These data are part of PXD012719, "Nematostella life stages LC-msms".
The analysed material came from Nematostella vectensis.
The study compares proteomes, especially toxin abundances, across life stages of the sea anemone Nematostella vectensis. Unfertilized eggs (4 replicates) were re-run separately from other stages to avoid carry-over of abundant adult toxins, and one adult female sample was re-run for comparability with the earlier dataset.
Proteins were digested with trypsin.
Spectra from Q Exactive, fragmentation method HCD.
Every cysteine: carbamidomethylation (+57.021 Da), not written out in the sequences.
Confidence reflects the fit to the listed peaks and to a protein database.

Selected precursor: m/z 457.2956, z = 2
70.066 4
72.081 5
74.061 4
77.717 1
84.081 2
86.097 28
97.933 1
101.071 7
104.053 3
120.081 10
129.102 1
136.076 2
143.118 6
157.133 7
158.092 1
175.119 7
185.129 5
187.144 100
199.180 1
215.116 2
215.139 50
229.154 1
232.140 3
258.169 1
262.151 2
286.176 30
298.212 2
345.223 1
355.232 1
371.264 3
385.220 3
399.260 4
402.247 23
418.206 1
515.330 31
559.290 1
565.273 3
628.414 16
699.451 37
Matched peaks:
y1 175.119
y2 232.140
y3 345.223
y4 402.247
y5 515.330
y5 2+ 258.169
y6 628.414
y7 699.451
b2 215.139
b3 286.176
b4 399.260
y1-NH3 158.092
y2-NH3 215.116
y4-NH3 385.220
a1 74.061
a2 187.144
a4 371.264
internal LA-CO 157.133
internal LA 185.129
internal LAI 298.212
internal AIIG 355.232
imm. L/I 86.097
Proposed peptide: TLAIIGLGR 0.99
Theoretical neutral mass: 912.5757 Da | Cleavages seen: 7 of 8 | From protein: D-3-phosphoglycerate dehydrogenase (NEMVEDRAFT_v1g170150, A7SFV8) | Measured neutral mass: 912.577 Da